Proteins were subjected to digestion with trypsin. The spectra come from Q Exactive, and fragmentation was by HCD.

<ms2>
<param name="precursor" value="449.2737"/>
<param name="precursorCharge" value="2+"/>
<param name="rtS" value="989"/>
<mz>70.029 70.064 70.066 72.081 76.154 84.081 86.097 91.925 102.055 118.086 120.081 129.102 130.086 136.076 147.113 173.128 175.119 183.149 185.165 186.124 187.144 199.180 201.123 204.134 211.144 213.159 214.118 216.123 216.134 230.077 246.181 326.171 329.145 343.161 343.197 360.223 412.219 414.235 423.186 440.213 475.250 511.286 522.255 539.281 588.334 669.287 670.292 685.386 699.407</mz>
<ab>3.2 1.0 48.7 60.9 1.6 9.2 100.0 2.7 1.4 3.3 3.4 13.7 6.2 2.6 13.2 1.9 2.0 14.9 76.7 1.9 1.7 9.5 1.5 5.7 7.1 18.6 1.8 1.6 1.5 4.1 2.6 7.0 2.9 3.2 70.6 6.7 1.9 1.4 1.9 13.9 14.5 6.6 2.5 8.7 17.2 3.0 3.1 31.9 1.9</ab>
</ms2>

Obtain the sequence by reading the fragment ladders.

With m/z 449.2737 and charge 2+, the precursor has a neutral mass of 896.533 Da.

In the y series, reading runs from the C-terminus and begins at water plus a proton (19.018):
y1 147.113: +128.095 = K
y2 246.181: +99.068 = V
y3 360.223: +114.042 = N
y4 475.250: +115.027 = D
y5 588.334: +113.084 = L/I
y6 685.386: +97.052 = P
Interval from the last y ion to the full peptide (MH+): 212.15 = a gap that fits L/I + V (order open)

Putting the steps together: [212.15 Da]PLDNVK. This is not a full sequence. Each L may be isoleucine.

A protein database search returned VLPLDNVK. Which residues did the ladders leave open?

VL weighs 212.152, for the gap of 212.15.
Peptide mass: 896.533 Da (calculated).

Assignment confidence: secure, 99%
Peaks accounted for: 70.07 [immonium P] | 72.08 [immonium V] | 84.08 [immonium K-NH3] | 86.10 [immonium L/I] | 129.10 [y1-H2O] | 130.09 [y1-NH3] | 147.11 [y1] | 183.15 [internal LP-CO] | 185.17 [a2] | 186.12 [internal NV-CO] | 211.14 [internal LP] | 213.16 [b2] | 214.12 [internal NV] | 230.08 [internal DN] | 246.18 [y2] | 326.17 [internal PLD] | 329.15 [internal DNV] | 343.16 [internal LDN] | 343.20 [y6++] | 360.22 [y3] | 440.21 [internal PLDN] | 475.25 [y4] | 539.28 [internal PLDNV] | 588.33 [y5] | 685.39 [y6]